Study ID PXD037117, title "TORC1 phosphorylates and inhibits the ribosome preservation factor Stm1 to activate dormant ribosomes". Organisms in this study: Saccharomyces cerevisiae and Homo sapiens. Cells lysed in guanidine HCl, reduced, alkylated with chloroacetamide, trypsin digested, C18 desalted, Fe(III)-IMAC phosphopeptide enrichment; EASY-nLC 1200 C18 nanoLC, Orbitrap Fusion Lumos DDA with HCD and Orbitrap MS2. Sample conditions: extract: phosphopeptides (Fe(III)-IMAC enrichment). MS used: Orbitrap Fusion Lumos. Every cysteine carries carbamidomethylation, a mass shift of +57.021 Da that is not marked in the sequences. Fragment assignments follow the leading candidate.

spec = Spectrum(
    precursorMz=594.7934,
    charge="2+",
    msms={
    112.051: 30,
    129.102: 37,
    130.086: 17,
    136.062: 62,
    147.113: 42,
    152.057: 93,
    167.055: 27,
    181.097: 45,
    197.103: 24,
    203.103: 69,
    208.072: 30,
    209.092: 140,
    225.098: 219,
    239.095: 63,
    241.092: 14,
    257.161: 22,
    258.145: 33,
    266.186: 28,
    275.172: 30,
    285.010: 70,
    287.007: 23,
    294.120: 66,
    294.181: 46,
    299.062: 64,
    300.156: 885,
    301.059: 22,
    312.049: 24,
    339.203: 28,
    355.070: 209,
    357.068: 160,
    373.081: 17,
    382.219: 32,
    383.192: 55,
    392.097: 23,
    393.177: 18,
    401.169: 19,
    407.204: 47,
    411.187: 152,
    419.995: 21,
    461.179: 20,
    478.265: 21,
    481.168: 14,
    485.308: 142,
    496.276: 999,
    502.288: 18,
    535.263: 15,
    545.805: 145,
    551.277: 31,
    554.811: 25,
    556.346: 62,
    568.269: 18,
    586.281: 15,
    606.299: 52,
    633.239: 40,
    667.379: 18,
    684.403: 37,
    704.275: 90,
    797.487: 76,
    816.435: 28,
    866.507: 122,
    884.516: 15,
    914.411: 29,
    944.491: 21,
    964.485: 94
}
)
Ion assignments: 129.10 [y1-H2O], 130.09 [y1-NH3], 147.11 [y1], 197.10 [a2], 225.10 [b2], 257.16 [y2-H2O], 258.15 [y2-NH3], 275.17 [y2], 294.12 [b3-H3PO4], 339.20 [internal PLQ], 392.10 [b3], 401.17 [b7++], 407.20 [b4-H3PO4], 485.31 [y4], 502.29 [y9-H3PO4++], 535.26 [b5-H3PO4], 545.81 [precursor-H3PO4++], 551.28 [y9++], 556.35 [y5], 586.28 [precursor-NH3++], 606.30 [b6-H3PO4], 633.24 [b5], 667.38 [y6-NH3], 684.40 [y6], 704.28 [b6], 797.49 [y7], 816.44 [b8-H3PO4], 866.51 [y8-H3PO4], 914.41 [b8], 944.49 [b9-H3PO4], 964.49 [y8]
ID: SHS(ph)IQAPLQK
Estimated probability: 0.99
Competing matches: n/a
PTMs: phosphorylation on S3; Chemical formula: C48H82N15O18P; Matched intensity: 32%; Observed mass: 1187.572 Da; Order not shown by the fragments: none